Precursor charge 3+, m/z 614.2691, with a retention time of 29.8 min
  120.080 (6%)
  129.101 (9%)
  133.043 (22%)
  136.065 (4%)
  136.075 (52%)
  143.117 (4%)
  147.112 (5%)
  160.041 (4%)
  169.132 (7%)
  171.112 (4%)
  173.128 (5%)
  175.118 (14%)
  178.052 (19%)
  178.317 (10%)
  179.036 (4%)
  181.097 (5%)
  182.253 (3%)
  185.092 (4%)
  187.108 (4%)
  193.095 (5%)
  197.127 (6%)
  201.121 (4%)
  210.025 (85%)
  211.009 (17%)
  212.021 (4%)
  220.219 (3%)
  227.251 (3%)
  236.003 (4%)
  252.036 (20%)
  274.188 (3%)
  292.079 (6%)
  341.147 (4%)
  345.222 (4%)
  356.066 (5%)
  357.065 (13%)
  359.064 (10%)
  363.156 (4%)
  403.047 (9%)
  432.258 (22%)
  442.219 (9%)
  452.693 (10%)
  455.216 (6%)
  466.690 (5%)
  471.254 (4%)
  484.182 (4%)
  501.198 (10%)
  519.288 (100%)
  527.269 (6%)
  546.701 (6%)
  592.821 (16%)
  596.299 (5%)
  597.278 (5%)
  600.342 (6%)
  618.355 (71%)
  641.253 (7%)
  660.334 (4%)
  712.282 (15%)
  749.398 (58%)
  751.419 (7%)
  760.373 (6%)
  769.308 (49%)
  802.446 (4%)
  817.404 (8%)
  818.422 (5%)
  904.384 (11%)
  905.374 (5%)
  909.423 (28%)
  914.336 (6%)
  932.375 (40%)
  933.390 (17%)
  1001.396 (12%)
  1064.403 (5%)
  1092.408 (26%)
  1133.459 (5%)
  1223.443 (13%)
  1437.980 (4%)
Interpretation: TGHTDEAGYC[+57.0215]MVSSAVR
Match confidence: 99%
Formula: C74H117N23O28S2; Cleavages seen: 11 of 16; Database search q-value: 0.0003; Measured neutral mass: 1839.785 Da
Ions assigned: {"imm C(cam)": 133.043, "imm Y": 136.075, "int(AV-CO)": 143.117, "int(AV)": 171.112, "y1": 175.118, "int(VS)": 187.108, "y2": 274.188, "int(C[+57.0215]M)": 292.079, "y3": 345.222, "y4": 432.258, "y8++": 455.216, "b9++": 466.690, "y5": 519.288, "b10++": 546.701, "y6-H2O": 600.342, "y6": 618.355, "b6": 641.253, "b7": 712.282, "y7": 749.398, "b8": 769.308, "y8": 909.423, "b9": 932.375, "a10": 1064.403, "b10": 1092.408, "b11": 1223.443}

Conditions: The digesting enzyme was trypsin. Precursors were fragmented using HCD; instrument: LTQ Orbitrap Elite.